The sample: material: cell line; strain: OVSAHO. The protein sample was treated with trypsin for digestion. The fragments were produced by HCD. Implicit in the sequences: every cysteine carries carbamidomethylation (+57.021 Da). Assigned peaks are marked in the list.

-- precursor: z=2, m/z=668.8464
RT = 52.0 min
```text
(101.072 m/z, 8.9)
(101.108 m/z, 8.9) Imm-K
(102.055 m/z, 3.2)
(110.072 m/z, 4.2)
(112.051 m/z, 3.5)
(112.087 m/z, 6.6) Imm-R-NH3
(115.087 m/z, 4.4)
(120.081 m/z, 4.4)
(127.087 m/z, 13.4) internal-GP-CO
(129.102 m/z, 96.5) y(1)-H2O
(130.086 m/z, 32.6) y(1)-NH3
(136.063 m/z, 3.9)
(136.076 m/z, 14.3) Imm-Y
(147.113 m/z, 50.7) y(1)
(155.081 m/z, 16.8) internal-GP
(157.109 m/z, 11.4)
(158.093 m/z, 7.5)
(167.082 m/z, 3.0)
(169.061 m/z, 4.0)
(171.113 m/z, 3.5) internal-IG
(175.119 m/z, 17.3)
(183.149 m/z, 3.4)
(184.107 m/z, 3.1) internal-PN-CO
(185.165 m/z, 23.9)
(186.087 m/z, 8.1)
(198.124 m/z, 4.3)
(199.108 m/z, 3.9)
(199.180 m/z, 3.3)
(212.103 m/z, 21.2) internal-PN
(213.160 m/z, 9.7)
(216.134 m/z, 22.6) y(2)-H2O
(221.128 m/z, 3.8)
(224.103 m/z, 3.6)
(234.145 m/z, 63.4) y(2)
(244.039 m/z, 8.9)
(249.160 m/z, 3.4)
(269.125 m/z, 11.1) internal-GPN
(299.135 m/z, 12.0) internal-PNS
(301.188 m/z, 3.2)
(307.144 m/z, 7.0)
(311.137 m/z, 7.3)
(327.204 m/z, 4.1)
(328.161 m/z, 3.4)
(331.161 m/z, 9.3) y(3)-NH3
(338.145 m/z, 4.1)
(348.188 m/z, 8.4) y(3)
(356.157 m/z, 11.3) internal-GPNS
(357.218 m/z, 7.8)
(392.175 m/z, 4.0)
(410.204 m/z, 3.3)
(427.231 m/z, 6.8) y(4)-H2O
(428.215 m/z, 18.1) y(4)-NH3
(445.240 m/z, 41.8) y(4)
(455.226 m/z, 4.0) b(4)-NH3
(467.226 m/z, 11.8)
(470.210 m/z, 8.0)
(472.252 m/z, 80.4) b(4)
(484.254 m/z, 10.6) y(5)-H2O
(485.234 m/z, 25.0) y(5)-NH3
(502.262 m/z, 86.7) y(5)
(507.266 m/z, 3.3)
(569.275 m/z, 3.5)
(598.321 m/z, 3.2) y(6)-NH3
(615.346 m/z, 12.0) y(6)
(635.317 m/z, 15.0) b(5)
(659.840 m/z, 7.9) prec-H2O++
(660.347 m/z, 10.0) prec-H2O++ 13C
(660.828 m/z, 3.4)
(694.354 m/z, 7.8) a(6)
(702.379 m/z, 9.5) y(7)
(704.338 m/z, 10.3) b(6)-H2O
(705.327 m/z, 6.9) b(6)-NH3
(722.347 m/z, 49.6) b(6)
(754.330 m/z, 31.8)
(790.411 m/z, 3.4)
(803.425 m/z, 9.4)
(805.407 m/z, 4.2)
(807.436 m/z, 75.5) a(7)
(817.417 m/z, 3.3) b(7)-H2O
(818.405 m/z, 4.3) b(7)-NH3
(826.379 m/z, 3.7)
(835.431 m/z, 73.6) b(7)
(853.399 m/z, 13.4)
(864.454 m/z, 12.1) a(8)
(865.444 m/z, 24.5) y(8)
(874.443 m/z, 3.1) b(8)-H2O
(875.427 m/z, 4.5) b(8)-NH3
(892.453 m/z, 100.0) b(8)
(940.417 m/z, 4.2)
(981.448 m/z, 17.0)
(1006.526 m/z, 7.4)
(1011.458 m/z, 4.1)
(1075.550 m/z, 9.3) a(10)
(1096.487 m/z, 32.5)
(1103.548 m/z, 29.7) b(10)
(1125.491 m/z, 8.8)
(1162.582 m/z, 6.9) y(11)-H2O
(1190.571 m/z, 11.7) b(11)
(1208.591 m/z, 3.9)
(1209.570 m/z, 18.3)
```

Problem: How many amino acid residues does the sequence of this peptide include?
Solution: 12 residues.

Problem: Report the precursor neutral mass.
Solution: It is 1335.678 Da, since (m/z − 1.00728) × 2 gives that value.

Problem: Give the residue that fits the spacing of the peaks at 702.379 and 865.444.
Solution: The difference is 163.065, which corresponds to tyrosine (Y), residue mass 163.063.

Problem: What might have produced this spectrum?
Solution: RLSDYSIGPNSK
How sure: high

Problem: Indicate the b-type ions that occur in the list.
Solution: b4, b5, b6, b7, b8, b10 and b11.